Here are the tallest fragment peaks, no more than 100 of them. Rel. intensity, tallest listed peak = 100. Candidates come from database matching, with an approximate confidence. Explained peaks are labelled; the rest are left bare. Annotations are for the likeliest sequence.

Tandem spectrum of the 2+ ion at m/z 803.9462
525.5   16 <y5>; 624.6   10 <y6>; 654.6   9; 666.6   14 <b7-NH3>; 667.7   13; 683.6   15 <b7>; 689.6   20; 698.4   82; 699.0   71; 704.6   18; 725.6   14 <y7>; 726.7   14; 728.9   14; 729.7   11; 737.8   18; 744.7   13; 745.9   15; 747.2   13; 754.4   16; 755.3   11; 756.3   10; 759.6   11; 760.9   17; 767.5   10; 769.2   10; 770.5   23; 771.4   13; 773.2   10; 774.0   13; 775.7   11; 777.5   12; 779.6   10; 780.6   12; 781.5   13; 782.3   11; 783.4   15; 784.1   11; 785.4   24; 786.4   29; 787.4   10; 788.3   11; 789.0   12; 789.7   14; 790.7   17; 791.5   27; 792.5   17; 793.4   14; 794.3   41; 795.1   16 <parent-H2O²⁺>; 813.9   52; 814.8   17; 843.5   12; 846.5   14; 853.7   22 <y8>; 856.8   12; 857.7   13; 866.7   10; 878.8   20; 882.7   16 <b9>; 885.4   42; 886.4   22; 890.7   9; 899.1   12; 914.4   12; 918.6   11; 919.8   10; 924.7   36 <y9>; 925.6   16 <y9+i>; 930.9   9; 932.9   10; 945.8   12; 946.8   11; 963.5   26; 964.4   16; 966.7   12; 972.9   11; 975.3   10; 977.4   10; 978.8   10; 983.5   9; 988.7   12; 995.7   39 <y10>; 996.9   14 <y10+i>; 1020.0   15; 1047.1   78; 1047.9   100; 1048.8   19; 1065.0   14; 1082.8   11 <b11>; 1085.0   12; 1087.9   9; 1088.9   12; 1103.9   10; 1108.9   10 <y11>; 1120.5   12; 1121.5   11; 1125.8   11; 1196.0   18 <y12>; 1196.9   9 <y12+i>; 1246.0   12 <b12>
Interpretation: NIALSLAAQTVYGSAK
P(correct): 99%
Modified residues: none | Theoretical neutral mass: 1605.8726 Da | Explained intensity: 16% | Bond coverage: 9 of 15 | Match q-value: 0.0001

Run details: Origin (species): Selaginella moellendorffii. Experimental condition: run type: fraction series; material: green tissue; extract: native protein extract, size exclusion chromatography; fraction: SEC fraction 26. The peptides result from digestion with trypsin. Acquired on Orbitrap Fusion Lumos. Low-resolution MS/MS; allow 0.5 m/z on fragment masses.